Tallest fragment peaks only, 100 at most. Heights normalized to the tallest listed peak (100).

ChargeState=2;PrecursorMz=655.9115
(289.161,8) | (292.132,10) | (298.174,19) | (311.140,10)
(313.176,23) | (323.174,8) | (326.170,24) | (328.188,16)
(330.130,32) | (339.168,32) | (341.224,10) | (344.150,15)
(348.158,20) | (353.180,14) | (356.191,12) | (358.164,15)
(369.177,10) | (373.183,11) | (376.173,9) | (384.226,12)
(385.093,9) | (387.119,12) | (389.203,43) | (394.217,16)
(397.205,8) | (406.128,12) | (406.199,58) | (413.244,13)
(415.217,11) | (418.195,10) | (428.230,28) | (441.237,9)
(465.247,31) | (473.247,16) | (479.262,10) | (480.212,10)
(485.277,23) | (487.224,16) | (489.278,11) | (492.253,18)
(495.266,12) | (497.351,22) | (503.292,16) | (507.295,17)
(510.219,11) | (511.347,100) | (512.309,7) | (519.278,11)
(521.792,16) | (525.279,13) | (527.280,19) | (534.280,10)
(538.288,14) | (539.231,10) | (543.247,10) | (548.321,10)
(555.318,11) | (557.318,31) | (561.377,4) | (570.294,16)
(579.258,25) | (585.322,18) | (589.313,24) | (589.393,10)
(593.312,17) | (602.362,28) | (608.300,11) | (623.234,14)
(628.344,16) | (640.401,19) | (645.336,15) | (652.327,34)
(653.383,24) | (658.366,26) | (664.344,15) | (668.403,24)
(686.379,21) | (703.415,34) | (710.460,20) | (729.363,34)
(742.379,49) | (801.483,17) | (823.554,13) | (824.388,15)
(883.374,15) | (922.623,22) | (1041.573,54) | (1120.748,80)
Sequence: [Acetyl]-AAIRKKLVVVGD [moderate]; or AAIRKK[Acetyl]LVVVGD [very weak]; or AAIRK[Acetyl]KLVVVGD [very weak]
Too few site-determining ions to place the modification firmly.
Precursor neutral mass: 1309.808 Da
Peaks accounted for (top candidate): 389.203 y4; 298.174 b3; 710.460 b6; 823.554 b7; 922.623 b8; 511.347 b9^2; 1120.748 b10; 589.393 b11^2

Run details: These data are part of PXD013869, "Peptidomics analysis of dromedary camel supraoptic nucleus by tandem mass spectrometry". Sample from Camelus dromedarius. Experimental condition: run type: fraction series; material: supraoptic nucleus; setting: winter; extract: aqueous 2,5-dihydroxybenzoic acid extract, C18 HPLC fraction. The peptides were not produced by a protease digestion step. Data acquired on impact HD.